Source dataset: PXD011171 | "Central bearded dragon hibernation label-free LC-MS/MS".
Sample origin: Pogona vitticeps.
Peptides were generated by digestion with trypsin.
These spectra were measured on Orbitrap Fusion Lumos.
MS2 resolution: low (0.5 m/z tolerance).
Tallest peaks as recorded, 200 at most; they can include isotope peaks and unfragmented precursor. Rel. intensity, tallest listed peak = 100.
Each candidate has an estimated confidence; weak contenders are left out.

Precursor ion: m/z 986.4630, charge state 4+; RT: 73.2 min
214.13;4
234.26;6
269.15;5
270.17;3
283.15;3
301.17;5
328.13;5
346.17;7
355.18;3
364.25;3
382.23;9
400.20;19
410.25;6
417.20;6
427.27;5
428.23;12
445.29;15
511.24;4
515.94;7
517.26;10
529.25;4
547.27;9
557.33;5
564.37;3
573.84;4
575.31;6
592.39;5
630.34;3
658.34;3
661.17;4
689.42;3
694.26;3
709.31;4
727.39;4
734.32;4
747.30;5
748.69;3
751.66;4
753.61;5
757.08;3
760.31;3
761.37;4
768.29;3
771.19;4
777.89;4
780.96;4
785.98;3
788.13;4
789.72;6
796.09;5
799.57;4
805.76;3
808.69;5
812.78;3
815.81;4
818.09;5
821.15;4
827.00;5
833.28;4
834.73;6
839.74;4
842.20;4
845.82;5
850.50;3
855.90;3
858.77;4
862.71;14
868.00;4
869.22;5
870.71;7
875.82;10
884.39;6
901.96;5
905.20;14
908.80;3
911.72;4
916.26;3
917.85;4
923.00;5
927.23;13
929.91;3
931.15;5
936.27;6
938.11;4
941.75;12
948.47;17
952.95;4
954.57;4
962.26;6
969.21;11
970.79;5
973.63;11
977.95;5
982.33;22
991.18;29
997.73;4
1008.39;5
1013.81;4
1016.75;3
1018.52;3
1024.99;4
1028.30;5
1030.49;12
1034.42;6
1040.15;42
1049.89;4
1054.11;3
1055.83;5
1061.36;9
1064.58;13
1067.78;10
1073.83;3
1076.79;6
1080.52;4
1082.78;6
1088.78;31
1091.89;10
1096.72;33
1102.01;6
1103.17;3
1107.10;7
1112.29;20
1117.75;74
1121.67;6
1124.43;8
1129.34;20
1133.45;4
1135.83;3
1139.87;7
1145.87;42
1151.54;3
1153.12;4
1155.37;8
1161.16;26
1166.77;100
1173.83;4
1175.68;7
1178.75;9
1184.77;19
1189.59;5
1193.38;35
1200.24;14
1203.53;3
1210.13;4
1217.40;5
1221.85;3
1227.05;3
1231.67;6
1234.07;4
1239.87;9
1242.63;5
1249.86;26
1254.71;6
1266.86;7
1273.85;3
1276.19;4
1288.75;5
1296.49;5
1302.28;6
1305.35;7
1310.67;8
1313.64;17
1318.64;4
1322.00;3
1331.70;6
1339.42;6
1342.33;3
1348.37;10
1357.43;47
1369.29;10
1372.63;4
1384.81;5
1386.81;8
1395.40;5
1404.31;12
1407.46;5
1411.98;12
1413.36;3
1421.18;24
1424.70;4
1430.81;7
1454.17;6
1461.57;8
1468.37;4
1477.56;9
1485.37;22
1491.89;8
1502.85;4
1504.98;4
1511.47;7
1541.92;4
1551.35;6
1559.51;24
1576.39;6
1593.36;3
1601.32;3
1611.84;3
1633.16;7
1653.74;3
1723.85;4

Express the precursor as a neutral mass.
The value is 3941.823 Da, the product of (m/z − 1.00728) and 4.

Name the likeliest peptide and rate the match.
GSSNVFSM(+15.99)FEQSQIQEFKEAFSC(+57.02)IDQNRDGIISK
Confidence in the match: 0.99

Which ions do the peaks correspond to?
y29^3+ = 1166.77, y28^3+ = 1117.75, y23^2+ = 1357.43, y26^3+ = 1040.15, b20^2+ or y10 = 1145.87, y20^2+ = 1193.38, y27^3+ = 1088.78, y17^2+ = 991.18, y21^2+ = 1249.86, y26^2+ = 1559.51, y24^2+ = 1421.18, y19^2+ = 1129.34, y22^2+ = 1313.64, b5 = 445.29, y15^2+ = 862.71, y30^3+ = 1200.24, y23^3+ = 905.20, y18^2+ = 1064.58, y16^2+ = 927.23, b5-17 = 428.23, y9 = 1030.49, y23-18^2+ = 1348.37, y5 = 517.26, b4 = 346.17, b6 = 592.39, y15 = 1723.85

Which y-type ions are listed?
y5, y9, y15, y16, y17, y18, y19, y20, y21, y22, y23, y24, y26, y27, y28, y29 and y30.